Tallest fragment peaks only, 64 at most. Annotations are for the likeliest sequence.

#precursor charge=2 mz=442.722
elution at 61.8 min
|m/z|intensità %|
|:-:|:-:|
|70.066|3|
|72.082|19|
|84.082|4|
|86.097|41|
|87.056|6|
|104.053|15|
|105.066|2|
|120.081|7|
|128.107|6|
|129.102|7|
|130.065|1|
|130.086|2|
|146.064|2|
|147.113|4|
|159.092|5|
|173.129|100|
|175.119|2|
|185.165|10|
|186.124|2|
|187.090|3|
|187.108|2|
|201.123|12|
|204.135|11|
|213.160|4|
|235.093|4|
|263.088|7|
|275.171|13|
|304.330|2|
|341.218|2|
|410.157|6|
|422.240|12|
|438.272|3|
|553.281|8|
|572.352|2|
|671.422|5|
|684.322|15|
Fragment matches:
84.082	imm. K-NH3
86.097	imm. L/I
104.053	imm. M
120.081	imm. F
129.102	y1-H2O
130.086	y1-NH3
147.113	y1
173.129	a2
186.124	y2-H2O
187.108	y2-NH3
201.123	b2
204.135	y2
235.093	internal MM-CO
263.088	internal MM
275.171	y3
410.157	internal MMF
422.240	y4
553.281	y5
684.322	y6
Proposed peptide: SIMMFAGK, probability 99%
PTMs: none
Molecular formula: C39H65N9O10S2
Backbone bonds with an ion: 6 of 7
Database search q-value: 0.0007
Order not shown by the fragments: S1-I2

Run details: Cleavage enzyme: trypsin. The measurements were made on Q Exactive.